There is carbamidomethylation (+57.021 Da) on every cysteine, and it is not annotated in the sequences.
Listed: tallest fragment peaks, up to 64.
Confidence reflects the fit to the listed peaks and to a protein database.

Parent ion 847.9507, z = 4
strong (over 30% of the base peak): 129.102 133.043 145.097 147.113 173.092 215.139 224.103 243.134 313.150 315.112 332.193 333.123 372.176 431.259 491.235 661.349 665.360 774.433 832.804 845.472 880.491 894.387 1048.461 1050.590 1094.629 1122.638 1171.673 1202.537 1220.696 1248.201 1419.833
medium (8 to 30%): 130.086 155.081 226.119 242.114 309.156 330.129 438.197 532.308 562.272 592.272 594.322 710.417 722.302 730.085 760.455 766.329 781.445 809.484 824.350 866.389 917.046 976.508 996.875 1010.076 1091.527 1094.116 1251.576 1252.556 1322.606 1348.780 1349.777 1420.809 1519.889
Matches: {"ATCAPQHGAPGPGPADASKVVAKGLGLSKAYVGQK": 0.99}
PTMs: only the fixed ones; Molecular formula: C148H242N44O45S; Calculated mass: 3387.7721 Da; Matched intensity: 62%; Backbone bonds with an ion: 20 of 34; Order not shown by the fragments: A1-T2, A4-H7, G8-A9, P10-G11, P14-A15, D16-A17, S18-K19, G24-L25, G26-L27, S28-K29, G33-Q34
Annotated peaks: {"129.102": "y1-18", "130.086": "y1-17", "133.043": "imm(C(cam))", "145.097": "a2", "147.113": "y1", "155.081": "b2-18", "173.092": "b2", "226.119": "internal PQ", "309.156": "internal PGPG", "315.112": "b3-18", "332.193": "y3", "333.123": "b3", "431.259": "y4", "438.197": "internal PGPAD", "491.235": "internal PQHGA", "594.322": "y5", "665.360": "y6", "710.417": "y14^2", "766.329": "b7", "809.484": "y16^2", "866.389": "a9", "880.491": "y8", "894.387": "b9", "917.046": "y18^2", "1010.076": "y20^2", "1048.461": "b11", "1050.590": "y10", "1094.116": "y22^2", "1122.638": "y23^2", "1202.537": "b13", "1220.696": "y12", "1248.201": "y26^2", "1348.780": "y13", "1349.777": "y13 M+1", "1419.833": "y14"}

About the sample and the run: This sample is of Homo sapiens origin. Recorded for this sample: clinical group: histologically normal; time: adult; material: gallbladder; extract: basic reversed-phase peptide fractionation; method: basic reversed-phase fractionation, LTQ Orbitrap Elite; fraction: 01. The digesting enzyme was trypsin. Fragmentation method: HCD.